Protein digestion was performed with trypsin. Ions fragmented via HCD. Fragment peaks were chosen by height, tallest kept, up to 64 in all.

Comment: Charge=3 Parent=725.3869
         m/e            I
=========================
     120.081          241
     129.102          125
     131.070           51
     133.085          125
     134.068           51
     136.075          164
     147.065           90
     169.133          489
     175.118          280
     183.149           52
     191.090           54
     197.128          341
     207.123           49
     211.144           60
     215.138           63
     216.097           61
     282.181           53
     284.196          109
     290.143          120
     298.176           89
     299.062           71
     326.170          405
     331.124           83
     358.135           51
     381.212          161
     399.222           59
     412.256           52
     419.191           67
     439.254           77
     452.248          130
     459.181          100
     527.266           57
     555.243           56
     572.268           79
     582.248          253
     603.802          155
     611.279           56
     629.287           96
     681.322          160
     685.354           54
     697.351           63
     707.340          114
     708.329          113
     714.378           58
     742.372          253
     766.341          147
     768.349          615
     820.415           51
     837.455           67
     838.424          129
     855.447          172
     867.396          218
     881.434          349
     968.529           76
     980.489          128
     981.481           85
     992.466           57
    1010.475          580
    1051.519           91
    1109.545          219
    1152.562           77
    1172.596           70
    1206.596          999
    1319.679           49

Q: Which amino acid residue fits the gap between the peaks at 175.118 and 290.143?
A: A residue mass of 115.027, that of aspartate (D), matches the observed gap of 115.025.

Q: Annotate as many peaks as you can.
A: y1 175.118, y2 290.143, y3 419.191, y4 582.248, y5 681.322, y6 768.349, y7 881.434, y8 1010.475, y9 1109.545, y10 1206.596, y10++ 603.802, y11 1319.679, b2 216.097, b3 331.124, b4 459.181, b5 572.268, b6 629.287, b7 742.372, b8 855.447, b9 968.529, y8-H2O 992.466, b5-NH3 555.243, b6-H2O 611.279, b8-NH3 838.424, a7 714.378, internal PV-CO 169.133, internal IP-CO 183.149, internal PV 197.128, internal IP 211.144, internal IGL 284.196, internal PVE 326.170, internal NDQ 358.135, internal QIGL 412.256, internal IPVE 439.254, immonium Y 136.075

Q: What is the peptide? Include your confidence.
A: TNDQIGLIIPVEISVYEDR
Estimated probability: 0.90

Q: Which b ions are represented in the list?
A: b2, b3, b4, b5, b6, b7, b8 and b9.